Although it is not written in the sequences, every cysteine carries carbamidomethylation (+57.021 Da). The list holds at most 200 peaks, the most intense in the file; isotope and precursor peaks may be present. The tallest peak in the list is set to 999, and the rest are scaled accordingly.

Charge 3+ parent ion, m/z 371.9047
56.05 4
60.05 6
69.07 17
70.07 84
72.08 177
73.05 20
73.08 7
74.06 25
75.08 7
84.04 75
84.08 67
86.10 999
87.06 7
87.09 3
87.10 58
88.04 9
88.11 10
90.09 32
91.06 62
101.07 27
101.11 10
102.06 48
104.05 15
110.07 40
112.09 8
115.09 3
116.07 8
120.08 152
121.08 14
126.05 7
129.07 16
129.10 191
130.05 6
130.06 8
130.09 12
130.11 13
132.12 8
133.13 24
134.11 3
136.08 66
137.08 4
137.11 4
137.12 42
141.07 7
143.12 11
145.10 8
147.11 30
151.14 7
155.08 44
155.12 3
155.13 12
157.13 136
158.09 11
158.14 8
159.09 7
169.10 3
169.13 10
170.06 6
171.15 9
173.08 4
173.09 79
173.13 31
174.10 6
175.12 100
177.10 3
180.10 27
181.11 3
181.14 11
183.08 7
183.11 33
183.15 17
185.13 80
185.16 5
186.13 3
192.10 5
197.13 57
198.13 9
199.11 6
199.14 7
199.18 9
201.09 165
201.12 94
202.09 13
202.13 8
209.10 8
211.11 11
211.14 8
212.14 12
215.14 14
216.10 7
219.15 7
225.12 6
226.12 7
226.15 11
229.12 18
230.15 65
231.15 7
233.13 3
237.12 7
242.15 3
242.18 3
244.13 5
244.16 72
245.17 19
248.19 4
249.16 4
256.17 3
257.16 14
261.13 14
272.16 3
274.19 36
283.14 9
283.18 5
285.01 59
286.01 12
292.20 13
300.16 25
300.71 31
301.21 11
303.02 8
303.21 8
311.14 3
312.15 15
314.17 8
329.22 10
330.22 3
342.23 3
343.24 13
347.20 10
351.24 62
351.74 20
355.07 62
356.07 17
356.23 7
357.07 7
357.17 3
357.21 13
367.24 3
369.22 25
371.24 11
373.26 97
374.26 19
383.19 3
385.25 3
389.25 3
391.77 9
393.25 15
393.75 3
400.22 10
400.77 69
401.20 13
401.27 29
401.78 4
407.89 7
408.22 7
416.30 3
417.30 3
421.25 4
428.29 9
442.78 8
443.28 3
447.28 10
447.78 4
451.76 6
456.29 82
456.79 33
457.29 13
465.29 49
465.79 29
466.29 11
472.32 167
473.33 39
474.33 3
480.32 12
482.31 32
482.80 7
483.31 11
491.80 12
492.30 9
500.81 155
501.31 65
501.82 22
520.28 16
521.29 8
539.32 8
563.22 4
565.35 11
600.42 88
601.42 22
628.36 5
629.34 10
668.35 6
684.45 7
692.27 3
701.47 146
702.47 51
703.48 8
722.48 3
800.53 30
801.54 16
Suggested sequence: LAEVTKVVVR
Posterior probability: 99%
Mods: none
Elemental formula: C50H92N14O14
Theoretical neutral mass: 1112.6917 Da
Share of listed intensity explained: 65%
Organism: Homo sapiens
Precursor neutral mass: 1112.692 Da
Residues whose order the peaks leave open: none
Peak assignments: 175.12 y1 | 274.19 y2 | 472.32 y4 | 600.42 y5 | 300.71 y5^2 | 701.47 y6 | 351.24 y6^2 | 800.53 y7 | 400.77 y7^2 | 465.29 y8^2 | 500.81 y9^2 | 185.13 b2 | 314.17 b3 | 158.09 y1-17 | 257.16 y2-17 | 356.23 y3-17 | 292.20 y5-17^2 | 342.23 y6-18^2 | 391.77 y7-18^2 | 456.29 y8-18^2 | 491.80 y9-18^2 | 157.13 a2 | 171.15 int(VV-28) | 173.09 int(AE-28) | 173.13 int(VT-28) | 183.08 int(AE-18) | 183.11 int(VT-18) | 199.14 int(VV) | 201.09 int(AE) | 201.12 int(VT) | 211.11 int(EV-18) | 212.14 int(TK-18) | 229.12 int(EV) | 230.15 int(TK) | 300.16 int(AEV) | 329.22 int(VTK) | 401.20 int(AEVT) | 428.29 int(VTKV) | 72.08 immonium V | 74.06 immonium T | 84.04 immonium E-18 | 84.08 immonium K-17 | 86.10 immonium L/I | 101.11 immonium K | 102.06 immonium E | 112.09 immonium R-17 | 73.08 immonium V+i | 87.10 immonium L/I+i | 158.14 a2+i | 174.10 int(AE-28)+i | 186.13 b2+i | 202.09 int(AE)+i | 202.13 int(VT)+i | 231.15 int(TK)+i | 301.21 y5^2+i | 330.22 int(VTK)+i | 351.74 y6^2+i | 401.27 y7^2+i | 401.78 y7^2+2i | 456.79 y8-18^2+i | 457.29 y8-18^2+2i | 465.79 y8^2+i | 466.29 y8^2+2i | 473.33 y4+i | 474.33 y4+2i | 492.30 y9-18^2+i | 501.31 y9^2+i | 501.82 y9^2+2i | 601.42 y5+i | 702.47 y6+i | 801.54 y7+i

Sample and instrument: Derived from Homo sapiens. Experimental condition: strain: U2OS; material: cells; extract: cytosolic fraction; method: SILAC labelling, Q Exactive. Proteolytic enzyme: trypsin. Fragmentation technique: HCD.